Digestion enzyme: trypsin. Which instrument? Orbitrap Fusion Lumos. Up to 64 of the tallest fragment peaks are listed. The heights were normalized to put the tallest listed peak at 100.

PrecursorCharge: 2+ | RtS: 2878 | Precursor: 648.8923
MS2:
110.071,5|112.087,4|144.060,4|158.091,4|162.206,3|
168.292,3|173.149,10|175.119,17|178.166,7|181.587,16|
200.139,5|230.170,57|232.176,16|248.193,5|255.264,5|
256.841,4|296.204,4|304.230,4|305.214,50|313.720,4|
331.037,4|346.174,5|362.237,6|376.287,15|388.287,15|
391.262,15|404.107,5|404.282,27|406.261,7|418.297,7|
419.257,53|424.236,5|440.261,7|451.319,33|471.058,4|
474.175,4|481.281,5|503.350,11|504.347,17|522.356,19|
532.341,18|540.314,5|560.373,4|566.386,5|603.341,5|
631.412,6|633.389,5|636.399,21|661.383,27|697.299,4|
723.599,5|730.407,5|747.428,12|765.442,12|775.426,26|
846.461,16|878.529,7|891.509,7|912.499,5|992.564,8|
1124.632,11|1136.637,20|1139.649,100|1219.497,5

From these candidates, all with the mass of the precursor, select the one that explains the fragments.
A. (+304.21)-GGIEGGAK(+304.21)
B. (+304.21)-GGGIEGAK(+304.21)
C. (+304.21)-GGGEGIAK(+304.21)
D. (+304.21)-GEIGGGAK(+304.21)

Answer: A

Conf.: almost certain
Ion assignments: 419.257 -> b2, 305.214 -> whole tag, 451.319 -> y1, 661.383 -> b4, 775.426 -> b6, 636.399 -> y4, 522.356 -> y2, 532.341 -> b3, 504.347 -> a3, 846.461 -> b7, 391.262 -> a2, 765.442 -> y5, 747.428 -> y5-18, 878.529 -> y6, 362.237 -> b1, 633.389 -> a4